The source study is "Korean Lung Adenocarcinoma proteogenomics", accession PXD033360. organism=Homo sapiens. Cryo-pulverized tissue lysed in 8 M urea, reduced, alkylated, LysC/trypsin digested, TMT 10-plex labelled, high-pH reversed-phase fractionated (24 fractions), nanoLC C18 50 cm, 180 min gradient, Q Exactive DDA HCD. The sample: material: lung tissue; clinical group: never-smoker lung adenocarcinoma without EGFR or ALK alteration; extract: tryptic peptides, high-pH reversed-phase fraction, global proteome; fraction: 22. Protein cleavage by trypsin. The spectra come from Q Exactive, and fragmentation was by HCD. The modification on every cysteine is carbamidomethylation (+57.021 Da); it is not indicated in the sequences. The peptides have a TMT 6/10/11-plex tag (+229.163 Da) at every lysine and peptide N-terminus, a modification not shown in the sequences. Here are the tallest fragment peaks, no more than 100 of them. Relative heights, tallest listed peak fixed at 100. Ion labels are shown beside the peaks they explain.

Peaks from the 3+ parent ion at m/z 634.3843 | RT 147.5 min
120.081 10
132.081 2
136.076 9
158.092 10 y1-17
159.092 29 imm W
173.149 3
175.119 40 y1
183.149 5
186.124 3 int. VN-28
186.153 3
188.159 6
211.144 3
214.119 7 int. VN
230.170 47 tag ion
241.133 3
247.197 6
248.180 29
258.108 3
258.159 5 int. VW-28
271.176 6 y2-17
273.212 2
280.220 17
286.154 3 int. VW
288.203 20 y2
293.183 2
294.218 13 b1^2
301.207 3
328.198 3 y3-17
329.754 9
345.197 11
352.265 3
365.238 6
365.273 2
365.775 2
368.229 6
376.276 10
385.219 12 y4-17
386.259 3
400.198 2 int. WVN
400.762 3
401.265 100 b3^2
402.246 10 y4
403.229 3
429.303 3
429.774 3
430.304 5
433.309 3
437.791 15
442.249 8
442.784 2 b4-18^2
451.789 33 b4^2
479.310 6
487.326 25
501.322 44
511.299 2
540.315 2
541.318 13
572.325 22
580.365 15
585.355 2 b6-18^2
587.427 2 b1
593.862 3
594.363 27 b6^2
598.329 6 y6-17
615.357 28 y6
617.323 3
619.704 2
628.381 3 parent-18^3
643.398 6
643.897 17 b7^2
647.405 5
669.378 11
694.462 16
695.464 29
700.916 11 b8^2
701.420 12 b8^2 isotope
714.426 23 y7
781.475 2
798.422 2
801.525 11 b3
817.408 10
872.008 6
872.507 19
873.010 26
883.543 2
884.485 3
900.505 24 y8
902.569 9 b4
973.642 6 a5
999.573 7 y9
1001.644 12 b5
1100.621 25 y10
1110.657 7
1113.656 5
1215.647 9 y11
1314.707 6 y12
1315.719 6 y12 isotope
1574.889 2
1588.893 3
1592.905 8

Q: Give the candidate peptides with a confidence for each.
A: KVDTVWVNVGGLR
How sure: secure

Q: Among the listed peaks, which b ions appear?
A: b1, b3, b4, b5, b6, b7 and b8.

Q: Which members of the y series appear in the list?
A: y1, y2, y4, y6, y7, y8, y9, y10, y11 and y12.